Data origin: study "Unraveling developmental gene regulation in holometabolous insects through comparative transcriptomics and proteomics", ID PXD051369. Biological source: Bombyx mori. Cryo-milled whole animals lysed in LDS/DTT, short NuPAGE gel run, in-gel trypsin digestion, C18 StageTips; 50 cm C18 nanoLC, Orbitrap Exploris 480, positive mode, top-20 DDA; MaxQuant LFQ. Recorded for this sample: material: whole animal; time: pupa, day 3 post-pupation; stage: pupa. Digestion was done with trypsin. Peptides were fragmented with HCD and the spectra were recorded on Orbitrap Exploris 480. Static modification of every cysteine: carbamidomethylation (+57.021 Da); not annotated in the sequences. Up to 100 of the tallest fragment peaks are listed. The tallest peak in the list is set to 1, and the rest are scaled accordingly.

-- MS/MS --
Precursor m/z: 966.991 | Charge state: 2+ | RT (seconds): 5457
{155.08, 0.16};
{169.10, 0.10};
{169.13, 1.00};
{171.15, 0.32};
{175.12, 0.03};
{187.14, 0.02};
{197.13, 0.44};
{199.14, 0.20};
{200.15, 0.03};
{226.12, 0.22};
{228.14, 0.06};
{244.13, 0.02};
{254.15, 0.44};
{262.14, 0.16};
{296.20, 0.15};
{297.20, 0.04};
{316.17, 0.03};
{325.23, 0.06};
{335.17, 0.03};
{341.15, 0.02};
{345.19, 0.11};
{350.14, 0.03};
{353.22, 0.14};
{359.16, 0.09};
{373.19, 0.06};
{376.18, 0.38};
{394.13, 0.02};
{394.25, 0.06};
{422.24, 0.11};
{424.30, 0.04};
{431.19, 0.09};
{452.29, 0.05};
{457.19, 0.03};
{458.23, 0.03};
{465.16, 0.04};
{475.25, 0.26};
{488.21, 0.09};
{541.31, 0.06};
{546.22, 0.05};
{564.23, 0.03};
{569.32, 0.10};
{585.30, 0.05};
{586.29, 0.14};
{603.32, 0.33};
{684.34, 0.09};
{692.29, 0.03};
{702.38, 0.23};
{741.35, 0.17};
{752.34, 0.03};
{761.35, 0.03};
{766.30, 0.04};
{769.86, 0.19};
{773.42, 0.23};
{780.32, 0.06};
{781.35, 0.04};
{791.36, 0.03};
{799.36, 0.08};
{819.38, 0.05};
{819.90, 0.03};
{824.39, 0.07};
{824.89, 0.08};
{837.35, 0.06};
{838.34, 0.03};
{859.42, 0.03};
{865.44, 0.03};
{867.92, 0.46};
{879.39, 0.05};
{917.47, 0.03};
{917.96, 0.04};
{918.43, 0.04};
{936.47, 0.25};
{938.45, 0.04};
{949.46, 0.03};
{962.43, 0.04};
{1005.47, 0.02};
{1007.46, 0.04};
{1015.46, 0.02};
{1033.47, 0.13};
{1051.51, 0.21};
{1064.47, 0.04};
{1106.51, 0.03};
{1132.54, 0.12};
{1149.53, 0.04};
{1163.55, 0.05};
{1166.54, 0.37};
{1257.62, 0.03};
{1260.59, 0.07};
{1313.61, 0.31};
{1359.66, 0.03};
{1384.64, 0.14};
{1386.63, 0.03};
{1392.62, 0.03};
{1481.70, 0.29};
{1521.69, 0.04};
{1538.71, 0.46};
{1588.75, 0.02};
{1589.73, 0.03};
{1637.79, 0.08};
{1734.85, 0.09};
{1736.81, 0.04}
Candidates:
- VVPVGPAFDDYAVQVNDK [near certain]
Modified residues: none
Elemental formula: C88H133N21O28
Calculated monoisotopic mass: 1931.9629 Da
Explained intensity: 76%
Backbone bonds with an ion: 14 of 17
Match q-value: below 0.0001
Order not fixed by the main ion series: D10-Y11, D17-K18
Peak assignments:
- int(VP-CO), 169.13
- y14, 1538.71
- y16(2+), 867.92
- int(PVG), 254.15
- int(VP), 197.13
- y3, 376.18
- y10, 1166.54
- y5, 603.32
- a2, 171.15
- y11, 1313.61
- y13, 1481.70
- y4, 475.25
- y7, 773.42
- y6, 702.38
- int(GPA), 226.12
- y9, 1051.51
- b2, 199.14
- y14(2+), 769.86
- y13(2+), 741.35
- y2, 262.14
- int(GP), 155.08
- b3, 296.20
- int(VPVG), 353.22
- y12, 1384.64
- y5-NH3, 586.29
- int(PVGPA), 422.24
- int(PA), 169.10
- y16, 1734.85
- y3-NH3, 359.16
- int(PAFD), 431.19
- y15, 1637.79
- int(GPAF), 373.19
- int(VQ), 228.14
- b5, 452.29
- int(PAFDD), 546.22
- y5-H2O, 585.30
- y14-NH3, 1521.69
- a5, 424.30
- int(DDYA), 465.16
- int(PAF), 316.17
- y16-NH3(2+), 859.42
- y4-NH3, 458.23
- b2 isotope, 200.15
- y14-NH3(2+), 761.35
- int(DYA), 350.14
- int(DDY), 394.13
- y2-H2O, 244.13